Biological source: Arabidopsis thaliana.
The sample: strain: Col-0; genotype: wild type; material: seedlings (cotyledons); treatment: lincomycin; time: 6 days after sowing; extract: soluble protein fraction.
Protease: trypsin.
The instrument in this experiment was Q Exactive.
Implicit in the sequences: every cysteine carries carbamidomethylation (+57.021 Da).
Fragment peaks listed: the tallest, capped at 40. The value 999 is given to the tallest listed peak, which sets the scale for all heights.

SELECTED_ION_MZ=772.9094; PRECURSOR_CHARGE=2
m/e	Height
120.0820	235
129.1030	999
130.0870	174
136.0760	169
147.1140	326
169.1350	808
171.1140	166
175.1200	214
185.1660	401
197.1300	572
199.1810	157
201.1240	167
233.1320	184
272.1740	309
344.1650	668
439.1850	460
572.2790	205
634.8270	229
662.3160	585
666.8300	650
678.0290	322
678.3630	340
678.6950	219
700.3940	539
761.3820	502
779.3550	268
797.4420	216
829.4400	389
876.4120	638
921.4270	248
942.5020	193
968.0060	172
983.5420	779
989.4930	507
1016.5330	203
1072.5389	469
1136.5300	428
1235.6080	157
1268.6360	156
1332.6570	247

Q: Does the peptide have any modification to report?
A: Modified: yes (oxidation on M5).

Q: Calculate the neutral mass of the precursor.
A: The expression (m/z − 1.00728) × 2 evaluates to 1543.804 Da.

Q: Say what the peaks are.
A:
ion	m/z
y(1) +K	147.1140
y(6)	662.3160
y(7) +V	761.3820
y(8) +D	876.4120
y(9) +I	989.4930
y(10) +M[Oxidation]	1136.5300
y(11) +V	1235.6080
y(12) +P	1332.6570
y(12)++	666.8300
y(1)-H2O	129.1030
y(1)-NH3	130.0870
y(10)-CH4SO	1072.5389
a(2)	185.1660
internal PVM[Oxidation]	344.1650
internal PVM[Oxidation]ID	572.2790

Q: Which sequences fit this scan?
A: VLPVM[Oxidation]IDVGTNNEK 99%

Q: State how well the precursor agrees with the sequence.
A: +8.2 ppm, based on a calculated m/z of 772.9031.

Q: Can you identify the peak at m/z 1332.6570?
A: What appears at m/z 1332.6570 is y(12), namely the last 12 residues (PVMIDVGTNNEK), charge 1+.